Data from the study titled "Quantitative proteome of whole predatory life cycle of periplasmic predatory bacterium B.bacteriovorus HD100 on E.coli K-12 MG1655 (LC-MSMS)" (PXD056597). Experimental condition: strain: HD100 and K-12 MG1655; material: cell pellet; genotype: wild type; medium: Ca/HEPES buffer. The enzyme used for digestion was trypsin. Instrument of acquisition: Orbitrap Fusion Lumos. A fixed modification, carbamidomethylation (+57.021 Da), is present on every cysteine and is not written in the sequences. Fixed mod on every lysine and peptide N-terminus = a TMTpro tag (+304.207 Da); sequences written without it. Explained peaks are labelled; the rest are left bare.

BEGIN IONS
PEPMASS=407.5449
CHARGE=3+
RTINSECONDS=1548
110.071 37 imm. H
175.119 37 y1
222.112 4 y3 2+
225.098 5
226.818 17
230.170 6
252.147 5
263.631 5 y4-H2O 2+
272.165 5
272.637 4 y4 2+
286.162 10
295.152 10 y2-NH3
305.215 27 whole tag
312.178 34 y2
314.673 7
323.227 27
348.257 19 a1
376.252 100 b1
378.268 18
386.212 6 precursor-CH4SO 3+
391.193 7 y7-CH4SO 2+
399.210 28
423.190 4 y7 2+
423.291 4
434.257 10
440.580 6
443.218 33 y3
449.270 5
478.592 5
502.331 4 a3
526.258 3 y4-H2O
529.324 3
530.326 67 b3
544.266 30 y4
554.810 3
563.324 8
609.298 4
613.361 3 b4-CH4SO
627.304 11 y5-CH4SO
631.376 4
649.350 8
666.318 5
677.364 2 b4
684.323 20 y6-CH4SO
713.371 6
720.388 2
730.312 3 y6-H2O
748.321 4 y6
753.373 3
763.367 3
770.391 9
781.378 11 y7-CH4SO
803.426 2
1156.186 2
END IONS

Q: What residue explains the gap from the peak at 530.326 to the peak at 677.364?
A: Here the gap is 147.038, a match for methionine (M) with oxidation with its residue mass of 147.035.

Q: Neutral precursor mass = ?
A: (m/z − 1.00728) × 3 = 1219.613 Da.

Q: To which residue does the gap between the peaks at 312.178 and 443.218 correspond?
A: Here the gap is 131.040, a match for methionine (M) with its residue mass of 131.040.

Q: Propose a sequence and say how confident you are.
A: APGM(ox)TMHR
Est. probability: 99%
Runners-up: none found

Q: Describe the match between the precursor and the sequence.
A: From the calculated m/z, 407.5448, an error of +0.2 ppm follows.

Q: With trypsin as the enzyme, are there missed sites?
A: None.

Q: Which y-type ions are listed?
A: y1, y2, y3, y4, y6 and y7.